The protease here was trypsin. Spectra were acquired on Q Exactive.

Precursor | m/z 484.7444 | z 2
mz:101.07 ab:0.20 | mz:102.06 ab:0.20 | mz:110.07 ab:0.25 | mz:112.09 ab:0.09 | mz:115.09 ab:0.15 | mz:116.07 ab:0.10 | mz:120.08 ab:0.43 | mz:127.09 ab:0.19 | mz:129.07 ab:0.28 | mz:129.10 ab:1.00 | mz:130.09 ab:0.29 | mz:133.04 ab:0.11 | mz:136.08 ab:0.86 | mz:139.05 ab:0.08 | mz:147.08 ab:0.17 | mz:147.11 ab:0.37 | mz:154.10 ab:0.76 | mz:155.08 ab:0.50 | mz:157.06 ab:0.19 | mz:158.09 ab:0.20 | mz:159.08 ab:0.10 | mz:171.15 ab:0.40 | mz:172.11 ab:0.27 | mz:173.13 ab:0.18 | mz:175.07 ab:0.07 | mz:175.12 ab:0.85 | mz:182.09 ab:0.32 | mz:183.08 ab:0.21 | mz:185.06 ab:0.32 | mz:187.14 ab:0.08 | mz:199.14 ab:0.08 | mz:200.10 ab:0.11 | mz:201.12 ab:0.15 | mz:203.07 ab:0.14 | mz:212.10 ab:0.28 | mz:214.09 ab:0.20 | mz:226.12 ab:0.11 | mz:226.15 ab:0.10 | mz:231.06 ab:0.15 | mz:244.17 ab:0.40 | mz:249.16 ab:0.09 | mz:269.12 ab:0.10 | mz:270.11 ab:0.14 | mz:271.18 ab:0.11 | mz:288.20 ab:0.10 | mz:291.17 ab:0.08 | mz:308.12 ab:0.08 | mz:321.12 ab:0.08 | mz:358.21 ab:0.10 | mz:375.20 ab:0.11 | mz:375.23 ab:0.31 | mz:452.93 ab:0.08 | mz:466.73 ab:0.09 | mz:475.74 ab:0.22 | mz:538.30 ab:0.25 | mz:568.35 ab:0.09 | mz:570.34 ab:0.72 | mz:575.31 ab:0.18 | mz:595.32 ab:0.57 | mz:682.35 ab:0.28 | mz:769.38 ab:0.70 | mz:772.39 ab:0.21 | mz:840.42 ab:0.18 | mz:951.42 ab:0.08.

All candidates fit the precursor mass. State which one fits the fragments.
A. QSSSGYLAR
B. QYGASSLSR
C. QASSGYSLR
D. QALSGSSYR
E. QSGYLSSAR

Which one? C, QASSGYSLR.

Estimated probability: 0.99
What each peak is:
136.08: Imm-Y
175.12: y1
769.38: y7
595.32: y5
182.09: b2-H2O
375.23: y3
682.35: y6
172.11: a2
538.30: y4
475.74: p-H2O^2
183.08: b2-NH3
158.09: y1-NH3
101.07: a1
840.42: y8
270.11: b3-NH3
271.18: y2-NH3
200.10: b2
358.21: y3-NH3
269.12: b3-H2O
288.20: y2
112.09: Imm-R-NH3
308.12: internal-SGY